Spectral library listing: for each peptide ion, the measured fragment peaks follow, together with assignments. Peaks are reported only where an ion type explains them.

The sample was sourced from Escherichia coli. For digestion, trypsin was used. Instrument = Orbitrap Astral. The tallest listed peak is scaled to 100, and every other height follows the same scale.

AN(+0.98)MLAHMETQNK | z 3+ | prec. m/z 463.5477
110.071 : 31% = Imm-H; 129.102 : 56% = y1-H2O; 147.113 : 27% = y1; 169.061 : 9% = b2-H2O; 185.128 : 8% = internal-LA; 187.071 : 47% = b2;
209.103 : 19% = internal-AH; 219.079 : 22% = internal-N(+0.98)M-CO; 244.129 : 11% = y2-NH3; 247.074 : 34% = internal-N(+0.98)M; 261.155 : 39% = y2; 300.101 : 11% = b3-H2O;
322.187 : 19% = internal-LAH; 360.158 : 10% = internal-N(+0.98)ML; 372.187 : 11% = y3-NH3; 431.195 : 11% = b4; 444.205 : 90% = y7²⁺; 453.228 : 12% = internal-MLAH;
479.723 : 77% = y8²⁺; 490.262 : 32% = y4; 536.265 : 100% = y9²⁺; 601.784 : 63% = y10²⁺; 619.304 : 29% = y5; 650.292 : 11% = y11-H2O²⁺;
650.788 : 15% = y11-NH3²⁺; 659.298 : 94% = y11²⁺; 750.345 : 54% = y6; 887.402 : 38% = y7; 958.439 : 17% = y8; 959.442 : 18% = y8 isotope
Certainty: 99%

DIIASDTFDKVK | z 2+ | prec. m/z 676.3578
120.081 : 5% = Imm-F; 129.102 : 19% = y1-H2O; 147.113 : 8% = y1; 157.133 : 10% = internal-IA-CO; 185.128 : 11% = internal-IA; 201.123 : 100% = a2;
229.118 : 76% = b2; 342.202 : 32% = b3; 374.275 : 12% = y3; 387.186 : 6% = internal-IASD; 470.241 : 7% = y8²⁺; 489.302 : 12% = y4;
553.297 : 8% = y10-H2O²⁺; 562.302 : 24% = y10²⁺; 737.419 : 12% = y6; 852.444 : 13% = y7; 939.475 : 32% = y8; 1010.514 : 63% = y9;
1123.597 : 25% = y10
Certainty: 99%

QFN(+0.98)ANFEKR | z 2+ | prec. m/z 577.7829
120.081 : 10% = Imm-F; 175.119 : 25% = y1; 186.088 : 6% = internal-AN; 248.139 : 28% = a2; 258.124 : 8% = b2-H2O; 259.107 : 18% = b2-NH3;
276.134 : 6% = b2; 303.213 : 32% = y2; 347.186 : 4% = y5²⁺; 373.150 : 15% = b3-H2O; 374.134 : 11% = b3-NH3; 382.705 : 10% = y6²⁺;
391.161 : 5% = b3; 432.256 : 10% = y3; 440.218 : 5% = y7²⁺; 444.187 : 6% = b4-H2O; 445.171 : 5% = b4-NH3; 513.752 : 11% = y8²⁺;
558.228 : 4% = b5-H2O; 559.215 : 8% = b5-NH3; 568.777 : 80% = parent-H2O²⁺; 569.272 : 100% = parent-NH3²⁺; 676.339 : 7% = y5-NH3; 693.366 : 11% = y5;
764.404 : 14% = y6; 862.406 : 11% = y7-NH3; 879.430 : 53% = y7; 962.439 : 4% = b8-H2O; 1026.496 : 12% = y8
Certainty: 99%

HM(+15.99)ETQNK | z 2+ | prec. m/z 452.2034
110.071 : 59% = Imm-H; 129.102 : 100% = y1-H2O; 130.086 : 28% = y1-NH3; 147.113 : 39% = y1; 221.103 : 12% = b2-CH4SO; 244.129 : 16% = y2-NH3;
261.155 : 32% = y2; 285.101 : 10% = b2; 372.187 : 11% = y3-NH3; 389.213 : 8% = y3; 420.203 : 83% = parent-CH4SO²⁺; 443.688 : 12% = parent-NH3²⁺;
490.261 : 34% = y4; 601.292 : 12% = y5-H2O; 619.303 : 25% = y5; 702.340 : 34% = y6-CH4SO; 766.339 : 18% = y6
Certainty: 99%

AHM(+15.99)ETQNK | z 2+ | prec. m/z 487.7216
110.071 : 16% = Imm-H; 129.102 : 34% = y1-H2O; 130.086 : 16% = y1-NH3; 147.112 : 18% = y1; 181.108 : 32% = a2; 209.103 : 100% = b2;
261.155 : 23% = y2; 420.203 : 29% = y7-CH4SO²⁺; 452.202 : 40% = y7²⁺; 455.721 : 25% = parent-CH4SO²⁺; 490.261 : 12% = y4; 619.304 : 12% = y5;
702.339 : 43% = y6-CH4SO; 766.337 : 26% = y6
Certainty: 99%